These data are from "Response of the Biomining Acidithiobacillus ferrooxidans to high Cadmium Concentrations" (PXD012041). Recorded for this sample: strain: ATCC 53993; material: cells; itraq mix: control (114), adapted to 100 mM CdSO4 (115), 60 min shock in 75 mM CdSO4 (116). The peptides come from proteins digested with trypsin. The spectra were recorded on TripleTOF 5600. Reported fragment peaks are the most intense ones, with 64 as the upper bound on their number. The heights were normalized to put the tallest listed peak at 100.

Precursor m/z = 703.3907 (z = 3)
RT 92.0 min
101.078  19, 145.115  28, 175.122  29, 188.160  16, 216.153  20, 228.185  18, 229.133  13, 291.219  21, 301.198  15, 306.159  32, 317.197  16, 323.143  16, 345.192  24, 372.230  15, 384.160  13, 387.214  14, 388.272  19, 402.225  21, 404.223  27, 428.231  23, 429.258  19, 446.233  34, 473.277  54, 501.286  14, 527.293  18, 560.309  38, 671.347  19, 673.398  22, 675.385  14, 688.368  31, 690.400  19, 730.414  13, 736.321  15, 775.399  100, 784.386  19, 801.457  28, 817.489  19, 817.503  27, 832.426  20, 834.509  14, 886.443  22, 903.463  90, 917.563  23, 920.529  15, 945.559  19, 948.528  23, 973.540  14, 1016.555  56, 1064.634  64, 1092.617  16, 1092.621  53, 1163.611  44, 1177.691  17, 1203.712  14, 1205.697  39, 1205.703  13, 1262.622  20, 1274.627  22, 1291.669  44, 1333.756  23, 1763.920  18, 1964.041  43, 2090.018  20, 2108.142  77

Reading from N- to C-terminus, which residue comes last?
R = arginine.

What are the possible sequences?
[+144.1021]-AETVK[+144.1021]QFLQSQGVSAAR
Est. probability: 99%

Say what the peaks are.
175.122 -> y(1) +R | 317.197 -> y(3) +AA | 404.223 -> y(4) +S | 560.309 -> y(6) +GV | 688.368 -> y(7) +Q | 775.399 -> y(8) +S | 903.463 -> y(9) +Q | 1016.555 -> y(10) +L | 1163.611 -> y(11) +F | 1291.669 -> y(12) +Q | 345.192 -> b(2) +[+144.1021]-AE | 446.233 -> b(3) +T | 817.503 -> b(5) +VK[+144.1021] | 945.559 -> b(6) +Q | 473.277 -> b(6)(2+) | 1092.621 -> b(7) +F | 1205.703 -> b(8) +L | 1333.756 -> b(9) +Q | 229.133 -> y(2)-NH3 | 671.347 -> y(7)-NH3 | 886.443 -> y(9)-NH3 | 1274.627 -> y(12)-NH3 | 428.231 -> b(3)-H2O | 527.293 -> b(4)-H2O | 917.563 -> a(6) | 1064.634 -> a(7)

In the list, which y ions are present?
y1, y3, y4, y6, y7, y8, y9, y10, y11 and y12.

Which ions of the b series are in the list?
b2, b3, b5, b6, b7, b8 and b9.